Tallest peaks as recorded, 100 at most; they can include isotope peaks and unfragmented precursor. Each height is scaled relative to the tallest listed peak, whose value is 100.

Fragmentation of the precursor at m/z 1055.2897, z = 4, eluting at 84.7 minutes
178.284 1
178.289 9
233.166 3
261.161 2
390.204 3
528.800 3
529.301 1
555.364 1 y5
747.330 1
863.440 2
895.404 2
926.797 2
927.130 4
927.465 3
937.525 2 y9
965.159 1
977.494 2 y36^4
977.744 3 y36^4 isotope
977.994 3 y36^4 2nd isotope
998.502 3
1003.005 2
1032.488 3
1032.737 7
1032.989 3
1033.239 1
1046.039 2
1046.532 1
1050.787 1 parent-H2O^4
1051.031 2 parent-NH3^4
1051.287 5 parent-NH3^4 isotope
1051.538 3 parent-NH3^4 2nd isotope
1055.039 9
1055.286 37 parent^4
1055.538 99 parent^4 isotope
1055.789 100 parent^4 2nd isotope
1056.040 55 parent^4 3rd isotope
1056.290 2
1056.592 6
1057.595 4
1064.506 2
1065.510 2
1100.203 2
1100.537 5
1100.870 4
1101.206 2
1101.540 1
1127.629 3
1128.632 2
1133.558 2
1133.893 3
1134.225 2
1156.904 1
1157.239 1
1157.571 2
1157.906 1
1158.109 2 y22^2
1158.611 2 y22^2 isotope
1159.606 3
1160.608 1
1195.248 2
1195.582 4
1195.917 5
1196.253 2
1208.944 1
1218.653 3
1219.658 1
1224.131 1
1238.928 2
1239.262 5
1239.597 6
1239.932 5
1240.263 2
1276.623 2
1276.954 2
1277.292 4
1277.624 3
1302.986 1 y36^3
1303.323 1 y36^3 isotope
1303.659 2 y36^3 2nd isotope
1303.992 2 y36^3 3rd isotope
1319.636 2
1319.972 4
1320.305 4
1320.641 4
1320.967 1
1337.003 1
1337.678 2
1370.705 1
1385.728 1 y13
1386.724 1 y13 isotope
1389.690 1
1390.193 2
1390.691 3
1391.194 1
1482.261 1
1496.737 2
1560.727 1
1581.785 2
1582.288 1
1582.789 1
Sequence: LPTPWGDFLMVGFEELATGHDHVALVYGDISGHTPVLAR
Conf.: 90%
Alternatives: none close
Modifications: none; Formula: C194H289N49O55S; Matched intensity: 61%; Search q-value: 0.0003; Residues whose order the peaks leave open: L1-T3, P4-A17, T18-V26, Y27-I30, S31-T34, P35-R39

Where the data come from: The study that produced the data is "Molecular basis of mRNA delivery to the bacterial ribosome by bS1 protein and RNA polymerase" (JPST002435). Organism(s): Escherichia coli. The sample: fraction: peptide SEC fraction 5. Protein digestion was performed with trypsin. Spectra from Orbitrap Fusion Lumos, fragmentation method HCD.